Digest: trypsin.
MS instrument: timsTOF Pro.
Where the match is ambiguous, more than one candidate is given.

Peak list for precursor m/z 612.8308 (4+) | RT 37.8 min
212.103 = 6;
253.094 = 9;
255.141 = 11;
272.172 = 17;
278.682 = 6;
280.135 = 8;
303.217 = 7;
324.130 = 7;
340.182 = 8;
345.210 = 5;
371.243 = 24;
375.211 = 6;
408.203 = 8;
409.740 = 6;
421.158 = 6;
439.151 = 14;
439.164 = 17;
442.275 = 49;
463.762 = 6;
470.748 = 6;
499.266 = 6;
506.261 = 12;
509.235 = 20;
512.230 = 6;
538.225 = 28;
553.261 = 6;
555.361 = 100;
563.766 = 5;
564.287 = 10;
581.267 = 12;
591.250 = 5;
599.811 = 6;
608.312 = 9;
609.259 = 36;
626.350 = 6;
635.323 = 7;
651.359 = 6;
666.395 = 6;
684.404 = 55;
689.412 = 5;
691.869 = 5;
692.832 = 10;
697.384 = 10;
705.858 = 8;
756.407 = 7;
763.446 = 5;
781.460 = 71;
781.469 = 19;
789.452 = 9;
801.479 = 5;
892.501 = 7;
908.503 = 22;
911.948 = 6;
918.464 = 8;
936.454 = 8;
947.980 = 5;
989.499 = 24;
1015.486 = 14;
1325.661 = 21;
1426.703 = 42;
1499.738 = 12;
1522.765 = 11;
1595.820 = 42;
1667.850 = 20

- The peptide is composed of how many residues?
  A total of 24 residues.

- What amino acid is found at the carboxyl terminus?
  It is arginine (R).

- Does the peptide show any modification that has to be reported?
  None.

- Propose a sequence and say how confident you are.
  HDADVAPLVAHAQTIGAPELAVPR (secure, 99%)

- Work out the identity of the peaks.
  b2 253.094, y2-NH3 255.141, y2 272.172, b3 324.130, y3 371.243, b4 439.151, y4 442.275, b5 538.225, y5 555.361, a6 581.267, b6-H2O 591.250, b6 609.259, y12 2+ 626.350, y6-H2O 666.395, y6 684.404, y7-H2O 763.446, y7 781.460, y9-NH3 892.501, b9 918.464, b10 989.499, b13 1325.661, b14 1426.703, b15-NH3 1522.765, b17 1667.850

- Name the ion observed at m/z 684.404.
  The ion y6 accounts for m/z 684.404: the last 6 residues (ELAVPR), charge 1+.

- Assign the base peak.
  m/z 555.361 is assigned as y5, that is, the last 5 residues (LAVPR), charge 1+.